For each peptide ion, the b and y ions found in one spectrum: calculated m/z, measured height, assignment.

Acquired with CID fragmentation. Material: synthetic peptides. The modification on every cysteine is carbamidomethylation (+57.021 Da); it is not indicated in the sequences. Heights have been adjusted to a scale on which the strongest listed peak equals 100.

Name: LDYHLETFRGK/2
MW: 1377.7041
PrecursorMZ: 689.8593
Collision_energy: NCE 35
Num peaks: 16
360.235 1 y3
494.272 19 y8 2+
507.304 4 y4
529.241 10 b4
575.804 100 y9 2+
588.296 4 b9 2+
608.352 14 y5
616.807 4 b10 2+
633.317 7 y10 2+
642.325 15 b5
737.394 30 y6
771.367 8 b6
850.478 33 y7
872.415 2 b7
987.537 5 y8
1175.584 3 b9

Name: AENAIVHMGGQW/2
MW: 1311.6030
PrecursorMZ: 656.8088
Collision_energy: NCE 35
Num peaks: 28
201.087 3 b2
205.097 16 y1
315.130 19 b3
333.156 10 y2
358.153 10 y6 2+
386.167 19 b4
390.177 13 y3
433.713 16 b8 2+
447.199 13 y4
462.224 10 b9 2+
464.229 13 y8 2+
490.735 10 b10 2+
499.251 39 b5
554.764 100 b11 2+
556.769 61 y10 2+
578.239 26 y5
598.320 42 b6
621.290 39 y11 2+
715.298 87 y6
735.378 26 b7
814.366 90 y7
866.419 10 b8
923.440 16 b9
927.451 42 y8
980.462 19 b10
998.488 10 y9
1108.520 84 b11
1112.531 13 y10

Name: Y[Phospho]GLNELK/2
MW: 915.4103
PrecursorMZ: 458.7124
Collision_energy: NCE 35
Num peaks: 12
147.113 32 y1
260.197 51 y2
301.058 27 b2
337.198 2 y6 2+
389.239 32 y3
414.142 54 b3
503.282 100 y4
528.185 19 b4
616.366 37 y5
657.228 44 b5
673.388 22 y6
770.312 69 b6

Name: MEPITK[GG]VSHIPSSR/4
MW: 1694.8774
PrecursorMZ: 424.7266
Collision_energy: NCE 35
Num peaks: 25
223.622 11 y4 2+
232.798 7 y6 3+
261.090 15 b2
262.151 2 y2
280.164 1 y5 2+
348.693 1 y6 2+
349.183 3 y3
358.143 1 b3
375.544 7 y9 3+
392.209 11 y7 2+
407.710 4 b6 2+
409.226 9 y10 3+
417.557 1 b10 3+
441.743 12 y8 2+
446.236 23 y4
446.921 5 y11 3+
471.227 3 b4
478.919 3 b12 3+
479.272 100 y12 3+
522.286 4 y13 3+
562.812 3 y9 2+
569.290 4 b9 2+
572.275 2 b5
613.336 6 y10 2+
625.832 2 b10 2+

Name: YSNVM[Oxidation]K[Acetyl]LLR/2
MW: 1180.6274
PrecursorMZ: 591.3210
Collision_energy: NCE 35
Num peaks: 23
175.119 18 y1
251.103 11 b2
286.200 3 y4 2+
288.203 46 y2
359.718 8 y5 2+
365.146 18 b3
391.181 7 b6 2+
401.287 31 y3
409.252 6 y6 2+
447.723 27 b7 2+
464.214 19 b4
466.273 52 y7 2+
504.265 16 b8 2+
509.789 37 y8 2+
571.393 70 y4
611.249 12 b5
718.428 100 y5
781.355 64 b6
817.496 37 y6
894.439 83 b7
931.539 36 y7
1007.523 33 b8
1018.571 8 y8

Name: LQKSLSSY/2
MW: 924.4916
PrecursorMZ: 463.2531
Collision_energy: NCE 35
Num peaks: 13
182.081 20 y1
242.150 37 b2
269.113 16 y2
356.145 10 y3
370.245 3 b3
372.716 5 b7 2+
406.711 6 y7 2+
556.261 7 y5
570.361 12 b5
657.393 13 b6
684.356 100 y6
744.425 20 b7
812.415 12 y7